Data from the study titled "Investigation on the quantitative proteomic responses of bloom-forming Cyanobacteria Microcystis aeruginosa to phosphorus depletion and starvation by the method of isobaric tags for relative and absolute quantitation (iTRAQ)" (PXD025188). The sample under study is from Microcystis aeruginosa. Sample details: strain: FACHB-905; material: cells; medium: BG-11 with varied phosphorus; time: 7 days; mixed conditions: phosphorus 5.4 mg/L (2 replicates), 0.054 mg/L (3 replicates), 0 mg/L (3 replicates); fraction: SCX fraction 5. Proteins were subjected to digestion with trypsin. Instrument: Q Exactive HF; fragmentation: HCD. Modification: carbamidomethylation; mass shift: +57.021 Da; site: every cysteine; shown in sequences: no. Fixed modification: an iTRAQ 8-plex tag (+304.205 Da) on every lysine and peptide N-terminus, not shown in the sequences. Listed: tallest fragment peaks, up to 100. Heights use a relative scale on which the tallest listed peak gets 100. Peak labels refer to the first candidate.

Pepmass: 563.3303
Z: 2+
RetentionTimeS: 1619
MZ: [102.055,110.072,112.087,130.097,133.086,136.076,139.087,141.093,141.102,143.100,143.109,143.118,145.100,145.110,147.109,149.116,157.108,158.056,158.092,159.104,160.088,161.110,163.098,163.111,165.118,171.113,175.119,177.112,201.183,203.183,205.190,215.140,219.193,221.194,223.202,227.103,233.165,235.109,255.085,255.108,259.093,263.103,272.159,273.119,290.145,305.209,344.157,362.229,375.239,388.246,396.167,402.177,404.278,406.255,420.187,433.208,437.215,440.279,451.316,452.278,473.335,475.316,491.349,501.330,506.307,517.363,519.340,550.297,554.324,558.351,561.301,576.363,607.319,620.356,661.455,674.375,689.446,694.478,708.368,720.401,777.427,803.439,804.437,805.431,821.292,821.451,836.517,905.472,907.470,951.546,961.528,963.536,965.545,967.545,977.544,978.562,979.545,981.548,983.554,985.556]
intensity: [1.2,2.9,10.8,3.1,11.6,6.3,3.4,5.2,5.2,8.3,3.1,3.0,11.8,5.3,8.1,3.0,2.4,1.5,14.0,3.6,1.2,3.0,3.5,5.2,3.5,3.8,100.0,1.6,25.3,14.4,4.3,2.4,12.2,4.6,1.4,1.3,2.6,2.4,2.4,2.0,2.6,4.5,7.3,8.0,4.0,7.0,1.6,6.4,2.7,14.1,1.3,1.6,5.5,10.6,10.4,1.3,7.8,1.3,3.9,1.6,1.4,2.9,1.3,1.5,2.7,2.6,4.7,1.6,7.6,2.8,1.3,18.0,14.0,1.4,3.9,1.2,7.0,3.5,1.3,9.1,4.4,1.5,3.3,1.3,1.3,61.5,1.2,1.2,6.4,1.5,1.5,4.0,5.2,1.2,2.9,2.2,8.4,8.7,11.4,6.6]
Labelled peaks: [(175.119, "y(1)+"), (290.145, "y(2)+"), (437.215, "y(3)+"), (550.297, "y(4)+"), (607.319, "y(5)+"), (720.401, "y(6)+"), (406.255, "b(1)+"), (519.340, "b(2)+"), (576.363, "b(3)+"), (689.446, "b(4)+"), (836.517, "b(5)+"), (951.546, "b(6)+"), (157.108, "y(1)-H2O+"), (158.092, "y(1)-NH3+"), (273.119, "y(2)-NH3+"), (420.187, "y(3)-NH3+"), (501.330, "b(2)-H2O+"), (558.351, "b(3)-H2O+"), (491.349, "a(2)+"), (661.455, "a(4)+"), (554.324, "parent-H2O++"), (433.208, "internal GIFD"), (112.087, "immonium R-NH3"), (305.209, "cleaved tag")]
What it could be:
1. TIGIFDR - 99%
Intensity explained: 39%
Bond coverage: 6 of 6
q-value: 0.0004
Source protein: Polyphosphate kinase-2-related domain-containing protein (MAE_62470, B0JL70)
Protein's organism: Microcystis aeruginosa
Neutral mass: 1124.646 Da